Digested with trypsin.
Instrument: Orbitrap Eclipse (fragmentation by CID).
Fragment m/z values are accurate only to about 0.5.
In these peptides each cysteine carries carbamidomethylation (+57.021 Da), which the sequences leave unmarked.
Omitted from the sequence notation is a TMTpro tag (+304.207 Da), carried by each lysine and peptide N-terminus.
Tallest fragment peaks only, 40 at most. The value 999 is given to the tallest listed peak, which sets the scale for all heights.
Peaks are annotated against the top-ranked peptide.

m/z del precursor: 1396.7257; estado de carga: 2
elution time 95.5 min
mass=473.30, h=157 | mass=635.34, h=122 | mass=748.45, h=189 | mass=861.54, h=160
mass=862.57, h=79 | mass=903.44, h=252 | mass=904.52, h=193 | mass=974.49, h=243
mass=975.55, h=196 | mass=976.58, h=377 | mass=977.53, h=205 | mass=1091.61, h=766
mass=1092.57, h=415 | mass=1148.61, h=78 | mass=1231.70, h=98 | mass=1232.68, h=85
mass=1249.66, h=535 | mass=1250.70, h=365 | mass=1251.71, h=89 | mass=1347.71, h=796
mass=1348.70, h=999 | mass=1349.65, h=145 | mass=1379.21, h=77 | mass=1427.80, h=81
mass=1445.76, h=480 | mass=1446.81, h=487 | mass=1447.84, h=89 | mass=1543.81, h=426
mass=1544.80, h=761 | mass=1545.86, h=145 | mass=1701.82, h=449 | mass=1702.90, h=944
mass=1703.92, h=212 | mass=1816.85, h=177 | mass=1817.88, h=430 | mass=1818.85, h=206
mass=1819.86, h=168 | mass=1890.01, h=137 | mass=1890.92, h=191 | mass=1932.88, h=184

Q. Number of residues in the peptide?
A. 25 amino acid residues.

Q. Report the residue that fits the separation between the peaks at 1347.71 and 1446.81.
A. The distance between the peaks is 99.10, which fits the residue mass of valine (V), 99.07.

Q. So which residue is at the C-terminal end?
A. Arginine (R)

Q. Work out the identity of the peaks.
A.
473.30	y5
903.44	y9
974.49	y10
1347.71	y13
1446.81	y14
1543.81	y15
1701.82	y17
1816.85	y18
635.34	b4
748.45	b5
861.54	b6
976.58	b7
1091.61	b8
1148.61	b9
1249.66	b10
1445.76	b12
1890.01	b16
1231.70	b10-H2O
1427.80	b12-H2O
862.57	b6 iso1
977.53	b7 iso1
1092.57	b8 iso1
1232.68	b10-H2O iso1
1447.84	y14 iso1
1890.92	b16 iso1

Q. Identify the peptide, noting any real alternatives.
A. SGSVLLDDGTPVPFEAPAFDAGGLR, firm

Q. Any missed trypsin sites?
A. None present.

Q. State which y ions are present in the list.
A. y5, y9, y10, y13, y14, y15, y17 and y18.

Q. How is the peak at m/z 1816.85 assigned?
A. The ion y18 gives the peak at m/z 1816.85; it corresponds to the last 18 residues (DGTPVPFEAPAFDAGGLR), charge 1+.

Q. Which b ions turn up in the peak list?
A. b4, b5, b6, b7, b8, b9, b10, b12 and b16.